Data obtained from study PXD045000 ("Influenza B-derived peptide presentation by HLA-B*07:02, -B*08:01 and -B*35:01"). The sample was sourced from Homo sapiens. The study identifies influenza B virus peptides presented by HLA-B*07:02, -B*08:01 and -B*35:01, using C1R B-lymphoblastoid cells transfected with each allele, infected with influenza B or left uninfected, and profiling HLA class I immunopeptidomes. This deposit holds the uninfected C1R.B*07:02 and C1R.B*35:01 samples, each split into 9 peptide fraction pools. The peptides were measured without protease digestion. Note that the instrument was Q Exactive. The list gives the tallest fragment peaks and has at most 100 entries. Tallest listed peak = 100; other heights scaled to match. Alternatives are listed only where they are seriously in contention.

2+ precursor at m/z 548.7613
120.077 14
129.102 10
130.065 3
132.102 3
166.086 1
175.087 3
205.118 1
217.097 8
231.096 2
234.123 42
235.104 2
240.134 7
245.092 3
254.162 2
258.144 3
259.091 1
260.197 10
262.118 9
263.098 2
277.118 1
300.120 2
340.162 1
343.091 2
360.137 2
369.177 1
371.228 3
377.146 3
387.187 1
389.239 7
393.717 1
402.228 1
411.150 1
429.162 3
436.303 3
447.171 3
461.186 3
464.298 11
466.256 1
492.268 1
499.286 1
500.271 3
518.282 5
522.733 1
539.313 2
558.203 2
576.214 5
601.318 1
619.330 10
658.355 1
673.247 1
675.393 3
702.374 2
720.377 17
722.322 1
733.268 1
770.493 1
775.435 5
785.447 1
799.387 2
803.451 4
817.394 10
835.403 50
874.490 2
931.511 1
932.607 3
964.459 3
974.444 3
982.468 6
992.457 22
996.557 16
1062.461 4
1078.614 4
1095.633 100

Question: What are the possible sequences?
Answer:
- NFDTTEEKL (0.99)

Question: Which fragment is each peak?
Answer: y1 (132.102) | a2 (234.123) | b2-NH3 (245.092) | y2 (260.197) | b2 (262.118) | int EEK-H2O (369.177) | y3-H2O (371.228) | b3 (377.146) | int EEK (387.187) | y3 (389.239) | int DTTE (447.171) | int TTEE (461.186) | y4-H2O (500.271) | y4 (518.282) | y5-H2O (601.318) | y5 (619.330) | y6 (720.377) | y7-H2O (817.394) | y7 (835.403) | y8-H2O (964.459) | y8 (982.468)

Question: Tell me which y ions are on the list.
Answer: y1, y2, y3, y4, y5, y6, y7 and y8.

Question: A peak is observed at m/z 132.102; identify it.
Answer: Ion: y1. m/z: 132.102. Corresponds to the last residue (L), charge 1+.